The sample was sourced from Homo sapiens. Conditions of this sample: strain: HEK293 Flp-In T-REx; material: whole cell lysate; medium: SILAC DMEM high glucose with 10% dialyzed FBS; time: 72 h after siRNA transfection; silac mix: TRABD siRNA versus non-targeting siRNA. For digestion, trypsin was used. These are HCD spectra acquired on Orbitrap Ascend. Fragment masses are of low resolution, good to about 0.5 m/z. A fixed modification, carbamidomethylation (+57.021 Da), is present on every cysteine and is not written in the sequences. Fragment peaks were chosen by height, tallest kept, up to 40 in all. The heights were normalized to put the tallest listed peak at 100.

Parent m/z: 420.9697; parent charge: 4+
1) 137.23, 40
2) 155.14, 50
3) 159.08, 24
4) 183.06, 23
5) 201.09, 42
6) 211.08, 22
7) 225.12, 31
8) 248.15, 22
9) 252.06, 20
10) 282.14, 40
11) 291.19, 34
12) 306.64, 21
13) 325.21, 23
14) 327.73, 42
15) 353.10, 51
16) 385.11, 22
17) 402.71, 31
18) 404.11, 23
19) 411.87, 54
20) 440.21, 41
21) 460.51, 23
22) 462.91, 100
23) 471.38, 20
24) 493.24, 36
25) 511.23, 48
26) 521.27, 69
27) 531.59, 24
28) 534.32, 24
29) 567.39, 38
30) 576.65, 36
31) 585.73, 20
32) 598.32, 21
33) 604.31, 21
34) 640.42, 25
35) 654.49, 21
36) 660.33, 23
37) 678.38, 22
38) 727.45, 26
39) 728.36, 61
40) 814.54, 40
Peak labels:
m/z 155.14: y1
m/z 225.12: b2
m/z 282.14: b3
m/z 291.19: y2
m/z 325.21: a4
m/z 353.10: b4
m/z 440.21: b5
m/z 493.24: b6-18 or b10-18^2
m/z 511.23: b6
m/z 521.27: y8^2
m/z 585.73: y9^2
m/z 640.42: b7
m/z 660.33: y5-18
m/z 678.38: y5
m/z 814.54: y6
Possible identities:
* HSGASAEVQK(+8)EEEK(+8)K(+8) [0.99]
Mods: a heavy SILAC label on K10, a heavy SILAC label on K14 and a heavy SILAC label on K15
Molecular formula: C50[13C]18H113N15[15N]6O27
Theoretical neutral mass: 1679.8541 Da
Precursor error: -2.6 ppm
Share of listed intensity explained: 41%
Source protein: DnaJ homolog subfamily C member 7 (DNAJC7, Q99615)
Protein positions: 413-427